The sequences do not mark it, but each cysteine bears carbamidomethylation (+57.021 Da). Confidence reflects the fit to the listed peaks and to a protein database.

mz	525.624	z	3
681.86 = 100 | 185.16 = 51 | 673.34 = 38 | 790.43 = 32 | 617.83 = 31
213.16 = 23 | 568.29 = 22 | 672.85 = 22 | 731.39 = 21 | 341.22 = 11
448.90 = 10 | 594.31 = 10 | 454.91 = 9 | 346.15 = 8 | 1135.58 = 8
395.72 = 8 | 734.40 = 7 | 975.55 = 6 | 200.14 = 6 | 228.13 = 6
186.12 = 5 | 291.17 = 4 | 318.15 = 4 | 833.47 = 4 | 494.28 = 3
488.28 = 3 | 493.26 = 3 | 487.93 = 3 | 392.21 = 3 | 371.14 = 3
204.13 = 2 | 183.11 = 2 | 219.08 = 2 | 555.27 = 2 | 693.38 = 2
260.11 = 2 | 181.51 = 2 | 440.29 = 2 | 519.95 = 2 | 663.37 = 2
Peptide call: LVQVCGKPVTTTSGK
Certainty: confident
Could also be: none
Modified residues: only the fixed ones | Formula: C67H119N19O22S | Calculated mass: 1573.8498 Da | Matched intensity: 92% | Backbone bonds with an ion: 12 of 14 | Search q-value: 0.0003 | Precursor neutral mass: 1573.850 Da | Order taken from the database: G6-K7, G14-K15
Ion assignments:
681.86 = 100 (y13++) | 185.16 = 51 (a2+) | 673.34 = 38 (y13-NH3++) | 790.43 = 32 (y8+) | 617.83 = 31 (y12++)
213.16 = 23 (b2+) | 568.29 = 22 (y11++) | 672.85 = 22 (y13-H2O++) | 731.39 = 21 (y14++) | 341.22 = 11 (b3+)
448.90 = 10 (n/a) | 594.31 = 10 (y6+) | 454.91 = 9 (y13+++) | 346.15 = 8 (internal CGK) | 1135.58 = 8 (y11+)
395.72 = 8 (y8++) | 734.40 = 7 (n/a) | 975.55 = 6 (y10+) | 200.14 = 6 (internal VQ-CO) | 228.13 = 6 (internal VQ)
186.12 = 5 (y2-H2O+) | 291.17 = 4 (y3+) | 318.15 = 4 (n/a) | 833.47 = 4 (n/a) | 494.28 = 3 (n/a)
488.28 = 3 (y10++) | 493.26 = 3 (y5+) | 487.93 = 3 (y14+++) | 392.21 = 3 (y4+) | 371.14 = 3 (n/a)
204.13 = 2 (y2+) | 183.11 = 2 (n/a) | 219.08 = 2 (n/a) | 555.27 = 2 (n/a) | 693.38 = 2 (y7+)
260.11 = 2 (internal VC) | 181.51 = 2 (n/a) | 440.29 = 2 (b4+) | 519.95 = 2 (precursor-NH3+++) | 663.37 = 2 (n/a)

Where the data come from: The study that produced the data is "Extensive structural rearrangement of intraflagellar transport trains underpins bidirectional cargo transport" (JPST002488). Source organism: Chlamydomonas reinhardtii. Deciliated cilia cross-linked in situ with 1 mM DSSO, acetone precipitated, reduced, alkylated, digested with trypsin/LysC, C18 desalted, fractionated by Superdex 30 size exclusion chromatography; Orbitrap Eclipse LC-MS with FAIMS at several compensation voltages. Conditions of this sample: strain: CC-4422 (dhc1b-3, mt+); genotype: dhc1b-3 temperature-sensitive dynein-2 heavy chain mutant; material: cilia; treatment: 34 °C for 10 hours, in situ DSSO cross-linking; medium: Tris-acetate-phosphate (TAP); extract: DSSO cross-linked peptides, size exclusion chromatography fraction; fraction: SEC B12. Peptides were generated by digestion with trypsin. MS instrument: Orbitrap Eclipse.